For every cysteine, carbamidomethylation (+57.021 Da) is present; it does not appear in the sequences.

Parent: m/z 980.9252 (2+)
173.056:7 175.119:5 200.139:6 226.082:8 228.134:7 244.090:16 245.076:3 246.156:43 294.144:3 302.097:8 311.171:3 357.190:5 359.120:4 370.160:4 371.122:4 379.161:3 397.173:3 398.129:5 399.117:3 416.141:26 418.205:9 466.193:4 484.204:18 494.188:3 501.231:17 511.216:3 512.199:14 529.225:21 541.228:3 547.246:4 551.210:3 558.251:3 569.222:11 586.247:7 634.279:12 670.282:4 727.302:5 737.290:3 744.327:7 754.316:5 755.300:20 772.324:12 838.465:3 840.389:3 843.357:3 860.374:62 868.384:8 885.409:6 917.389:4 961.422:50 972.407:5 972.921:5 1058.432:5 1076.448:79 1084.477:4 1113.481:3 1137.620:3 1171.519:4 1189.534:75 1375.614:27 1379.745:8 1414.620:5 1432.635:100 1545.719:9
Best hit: GDENIGWIDTPESEGDAR
Match confidence: 99%
Mods: none
Molecular formula: C81H121N23O34
Theoretical neutral mass: 1959.8446 Da
Precursor error: -4.5 ppm
Explained intensity: 85%
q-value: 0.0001
Order not shown by the fragments: G1-D2, P11-E12, G15-D16
Matched peaks: 173.056 = b2, 175.119 = y1, 200.139 = int(NI-CO), 228.134 = int(NI), 245.076 = int(DE), 246.156 = y2, 302.097 = b3, 357.190 = int(IGW), 359.120 = int(DEN), 398.129 = b4-H2O, 399.117 = b4-NH3, 416.141 = b4, 418.205 = y4, 501.231 = a5, 511.216 = b5-H2O, 512.199 = b5-NH3, 529.225 = b5, 547.246 = y5, 558.251 = a6, 569.222 = b6-NH3, 586.247 = b6, 634.279 = y6, 744.327 = a7, 754.316 = b7-H2O, 755.300 = b7-NH3, 772.324 = b7, 860.374 = y8, 868.384 = b8-NH3, 885.409 = b8, 961.422 = y9, 972.407 = parent-NH3 2+, 1058.432 = y10-H2O, 1076.448 = y10, 1171.519 = y11-H2O, 1189.534 = y11, 1375.614 = y12, 1414.620 = b13, 1432.635 = y13, 1545.719 = y14

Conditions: This one is from Methylocystis hydrogenophila. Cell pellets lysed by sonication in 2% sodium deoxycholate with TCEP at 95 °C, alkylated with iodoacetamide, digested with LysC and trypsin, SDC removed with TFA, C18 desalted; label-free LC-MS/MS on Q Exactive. Conditions of this sample: strain: SC2; material: cells. The proteins were cleaved with trypsin. Tandem mass spectra were obtained on Q Exactive.